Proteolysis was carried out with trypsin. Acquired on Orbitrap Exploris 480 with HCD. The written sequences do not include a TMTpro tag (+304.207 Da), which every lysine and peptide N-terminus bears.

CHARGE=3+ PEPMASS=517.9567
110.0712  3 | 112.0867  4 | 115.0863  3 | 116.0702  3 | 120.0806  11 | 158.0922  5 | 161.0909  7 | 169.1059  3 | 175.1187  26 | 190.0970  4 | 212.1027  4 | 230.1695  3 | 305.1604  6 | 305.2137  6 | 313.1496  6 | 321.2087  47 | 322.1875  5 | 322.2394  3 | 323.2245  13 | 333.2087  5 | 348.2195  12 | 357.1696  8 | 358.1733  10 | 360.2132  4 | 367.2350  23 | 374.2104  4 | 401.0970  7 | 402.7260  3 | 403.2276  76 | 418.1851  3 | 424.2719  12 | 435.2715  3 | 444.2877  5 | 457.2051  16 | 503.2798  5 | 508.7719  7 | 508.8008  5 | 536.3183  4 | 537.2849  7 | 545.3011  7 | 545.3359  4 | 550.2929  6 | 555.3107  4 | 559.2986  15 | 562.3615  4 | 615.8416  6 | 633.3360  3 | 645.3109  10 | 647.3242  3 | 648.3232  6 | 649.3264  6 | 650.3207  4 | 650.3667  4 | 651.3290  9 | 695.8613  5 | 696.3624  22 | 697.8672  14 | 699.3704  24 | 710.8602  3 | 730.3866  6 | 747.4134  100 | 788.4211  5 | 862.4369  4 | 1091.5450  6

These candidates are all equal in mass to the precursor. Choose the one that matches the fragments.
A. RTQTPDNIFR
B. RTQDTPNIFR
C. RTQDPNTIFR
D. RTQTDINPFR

RTQDPNTIFR, listed as C. Matches among the b and y ions: 8 for A, 11 for B, 14 for C and 6 for D.

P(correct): 99%
Labelled peaks:
y(6): 747.4134
b(4)^2+: 403.2276
y(1): 175.1187
b(7)^2+: 559.2986
imm F: 120.0806
b(6)^2+: 508.7719
internal-PNT: 313.1496
y(2)-17: 305.1604
whole tag: 305.2137
b(8)^2+: 615.8416
b(7)-18^2+: 550.2929
y(6)-17: 730.3866
y(9): 1091.5450
b(4)-17: 788.4211
y(1)-17: 158.0922
y(2): 322.1875
b(2)-17: 545.3359
y(4): 536.3183
y(5): 650.3667
y(6)^2+: 374.2104
imm R-17: 112.0867
internal-PN: 212.1027
y(7): 862.4369
b(2): 562.3615
y(5)-17: 633.3360
y(3): 435.2715